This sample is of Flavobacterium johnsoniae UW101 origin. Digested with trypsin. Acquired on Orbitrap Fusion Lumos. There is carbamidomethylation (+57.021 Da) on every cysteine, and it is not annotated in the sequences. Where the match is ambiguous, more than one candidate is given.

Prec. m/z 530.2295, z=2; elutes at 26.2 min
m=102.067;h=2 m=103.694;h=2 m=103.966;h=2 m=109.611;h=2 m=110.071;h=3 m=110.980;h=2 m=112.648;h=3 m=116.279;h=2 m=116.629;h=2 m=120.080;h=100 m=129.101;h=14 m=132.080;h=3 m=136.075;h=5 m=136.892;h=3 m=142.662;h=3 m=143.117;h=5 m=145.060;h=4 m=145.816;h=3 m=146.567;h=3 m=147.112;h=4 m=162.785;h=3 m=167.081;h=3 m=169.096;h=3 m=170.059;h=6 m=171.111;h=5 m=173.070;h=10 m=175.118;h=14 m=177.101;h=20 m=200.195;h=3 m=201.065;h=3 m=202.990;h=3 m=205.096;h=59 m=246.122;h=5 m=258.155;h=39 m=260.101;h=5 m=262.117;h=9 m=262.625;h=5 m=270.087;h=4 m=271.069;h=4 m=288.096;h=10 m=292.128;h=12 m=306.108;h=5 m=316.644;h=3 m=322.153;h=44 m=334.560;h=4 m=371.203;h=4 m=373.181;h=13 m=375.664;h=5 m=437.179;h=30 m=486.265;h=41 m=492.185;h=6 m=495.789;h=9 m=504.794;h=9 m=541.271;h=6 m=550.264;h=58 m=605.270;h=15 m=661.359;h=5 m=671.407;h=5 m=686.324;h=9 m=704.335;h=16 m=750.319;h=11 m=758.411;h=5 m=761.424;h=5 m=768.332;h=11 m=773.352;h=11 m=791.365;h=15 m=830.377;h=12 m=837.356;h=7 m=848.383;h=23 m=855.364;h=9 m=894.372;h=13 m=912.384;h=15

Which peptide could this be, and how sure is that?
#1 FGSW[Dioxidation]LDM[Oxidation]R	high

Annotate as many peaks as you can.
| m/z | ion |
|---|---|
| 120.080 | imm. F |
| 145.060 | internal GS |
| 175.118 | y1 |
| 177.101 | a2 |
| 205.096 | b2 |
| 258.155 | y2-CH4SO |
| 288.096 | internal SW[Dioxidation]-H2O |
| 292.128 | b3 |
| 306.108 | internal SW[Dioxidation] |
| 322.153 | y2 |
| 373.181 | y3-CH4SO |
| 375.664 | y5-H2O++ |
| 437.179 | y3 |
| 486.265 | y4-CH4SO |
| 492.185 | b4-H2O |
| 550.264 | y4 |
| 605.270 | b5-H2O |
| 704.335 | y5-CH4SO |
| 750.319 | y5-H2O |
| 768.332 | y5 |
| 791.365 | y6-CH4SO |
| 837.356 | y6-H2O |
| 848.383 | y7-CH4SO |
| 855.364 | y6 |
| 894.372 | y7-H2O |
| 912.384 | y7 |

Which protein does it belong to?
SprB (sprB, A1E5U5), residues 743 to 750.

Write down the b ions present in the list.
b2 and b3.